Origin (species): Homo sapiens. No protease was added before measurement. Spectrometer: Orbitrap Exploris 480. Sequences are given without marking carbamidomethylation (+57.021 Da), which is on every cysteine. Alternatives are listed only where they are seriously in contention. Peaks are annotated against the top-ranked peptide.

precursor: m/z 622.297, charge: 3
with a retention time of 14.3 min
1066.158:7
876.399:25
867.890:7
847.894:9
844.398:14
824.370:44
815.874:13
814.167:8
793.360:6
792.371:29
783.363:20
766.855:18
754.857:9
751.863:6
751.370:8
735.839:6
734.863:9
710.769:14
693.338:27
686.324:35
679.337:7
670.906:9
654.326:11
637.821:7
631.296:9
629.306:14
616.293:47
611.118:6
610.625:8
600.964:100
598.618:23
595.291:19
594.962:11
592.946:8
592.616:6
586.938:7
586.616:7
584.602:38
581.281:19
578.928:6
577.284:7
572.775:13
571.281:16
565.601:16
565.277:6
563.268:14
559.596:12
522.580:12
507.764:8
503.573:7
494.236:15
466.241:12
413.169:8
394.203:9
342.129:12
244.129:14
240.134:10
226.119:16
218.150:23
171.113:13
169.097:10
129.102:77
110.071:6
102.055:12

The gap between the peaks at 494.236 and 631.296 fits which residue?
They sit 137.060 apart, and that matches histidine (H) (residue mass 137.059).

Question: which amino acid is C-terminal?
Alanine, A.

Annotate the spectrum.
218.150 [y2], 686.324 [y11++], 754.857 [y12++], 783.363 [y13++], 522.580 [y13+++], 847.894 [y14++], 876.399 [y15++], 584.602 [y15+++], 171.113 [b2], 494.236 [b5], 631.296 [b6], 394.203 [b7++], 507.764 [b9++], 629.306 [b11++], 693.338 [b12++], 766.855 [b13++], 824.370 [b14++], 654.326 [y11-CH4SO++], 751.370 [y13-CH4SO++], 844.398 [y15-CH4SO++], 867.890 [y15-NH3++], 466.241 [a5], 600.964 [p-CH4SO+++], 616.293 [p-H2O+++], 102.055 [immonium E], 110.071 [immonium H]

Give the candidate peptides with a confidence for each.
{"LGEGHHRVQENQM[+15.9949]DKA": "99%"}